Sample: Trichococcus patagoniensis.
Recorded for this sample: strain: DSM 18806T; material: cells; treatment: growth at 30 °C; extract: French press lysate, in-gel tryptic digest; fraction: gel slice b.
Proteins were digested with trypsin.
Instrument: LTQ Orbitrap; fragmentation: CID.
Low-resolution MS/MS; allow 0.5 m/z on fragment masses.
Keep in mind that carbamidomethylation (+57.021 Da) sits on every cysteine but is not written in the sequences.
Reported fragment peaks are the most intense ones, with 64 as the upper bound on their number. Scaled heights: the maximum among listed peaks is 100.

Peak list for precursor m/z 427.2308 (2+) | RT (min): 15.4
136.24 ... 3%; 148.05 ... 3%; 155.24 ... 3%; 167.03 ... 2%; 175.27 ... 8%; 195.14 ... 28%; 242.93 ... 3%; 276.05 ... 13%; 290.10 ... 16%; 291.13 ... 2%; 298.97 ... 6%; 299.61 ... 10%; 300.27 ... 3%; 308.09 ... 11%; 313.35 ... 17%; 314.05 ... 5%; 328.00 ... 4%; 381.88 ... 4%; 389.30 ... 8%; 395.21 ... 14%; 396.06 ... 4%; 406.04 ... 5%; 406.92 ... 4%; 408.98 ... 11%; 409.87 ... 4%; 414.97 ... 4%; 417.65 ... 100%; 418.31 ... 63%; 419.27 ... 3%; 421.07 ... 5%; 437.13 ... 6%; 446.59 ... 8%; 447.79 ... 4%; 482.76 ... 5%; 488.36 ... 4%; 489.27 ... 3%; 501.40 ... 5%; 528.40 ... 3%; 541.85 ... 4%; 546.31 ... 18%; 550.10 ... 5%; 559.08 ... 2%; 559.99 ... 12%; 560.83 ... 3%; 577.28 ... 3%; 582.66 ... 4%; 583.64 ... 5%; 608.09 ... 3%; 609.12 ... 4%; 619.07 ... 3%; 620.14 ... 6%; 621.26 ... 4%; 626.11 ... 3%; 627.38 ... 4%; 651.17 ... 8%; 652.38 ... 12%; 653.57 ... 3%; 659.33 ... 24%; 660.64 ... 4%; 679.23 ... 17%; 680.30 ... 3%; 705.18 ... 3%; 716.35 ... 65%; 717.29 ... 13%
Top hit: HGIELER [99%]
PTMs: none; Formula: C36H60N12O12; Monoisotopic mass: 852.4454 Da; Intensity explained: 43%; Bonds covered: 5 of 6; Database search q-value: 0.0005; Protein: 7-cyano-7-deazaguanine synthase (queC, A0A2T5IB97); Position in protein: 49-55; Taxon: Trichococcus patagoniensis; Precursor neutral mass: 852.447 Da; Stretches of unproven order: L5-E6
Explained peaks: {"a2": 167.03, "y1": 175.27, "b2": 195.14, "b3-H2O": 290.10, "b3": 308.09, "precursor-H2O++": 418.31, "b4": 437.13, "y4": 546.31, "y5": 659.33, "b6": 679.23, "b6 13C": 680.30, "y6": 716.35, "y6 13C": 717.29}